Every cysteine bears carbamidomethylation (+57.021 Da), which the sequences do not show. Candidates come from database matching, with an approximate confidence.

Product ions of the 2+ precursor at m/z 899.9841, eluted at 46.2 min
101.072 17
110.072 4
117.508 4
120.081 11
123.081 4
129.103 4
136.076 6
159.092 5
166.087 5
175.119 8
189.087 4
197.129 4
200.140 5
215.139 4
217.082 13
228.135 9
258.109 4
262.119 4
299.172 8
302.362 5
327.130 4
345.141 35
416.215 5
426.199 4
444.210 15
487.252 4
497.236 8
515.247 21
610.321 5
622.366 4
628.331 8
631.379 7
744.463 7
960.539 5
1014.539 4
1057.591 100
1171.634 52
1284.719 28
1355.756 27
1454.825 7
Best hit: SEQVALNPSEISE(me)LIR, probability 0.85
Calculated monoisotopic mass: 1797.9472 Da
Precursor mass error: +3.6 ppm
Matched intensity: 86%
Bonds covered: 10 of 15
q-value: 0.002
Protein match: ATP synthase subunit alpha 2 (atpA2, Q5ZR99)
Taxon: Legionella pneumophila
Peak assignments:
175.12  y1
631.38  y5
744.46  y6
960.54  y8
1057.59  y9
1171.63  y10
1284.72  y11
1355.76  y12
1454.83  y13
217.08  b2
345.14  b3
444.21  b4
515.25  b5
628.33  b6
327.13  b3-H2O
426.20  b4-H2O
497.24  b5-H2O
610.32  b6-H2O
189.09  a2
416.22  a4
487.25  a5
200.14  int QV-CO
228.14  int QV
258.11  int EQ
299.17  int QVA
101.07  imm(Q)

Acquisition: The biological source of the sample is Legionella pneumophila. The digestion used trypsin. Peptides were fragmented with HCD and the spectra were recorded on Q Exactive.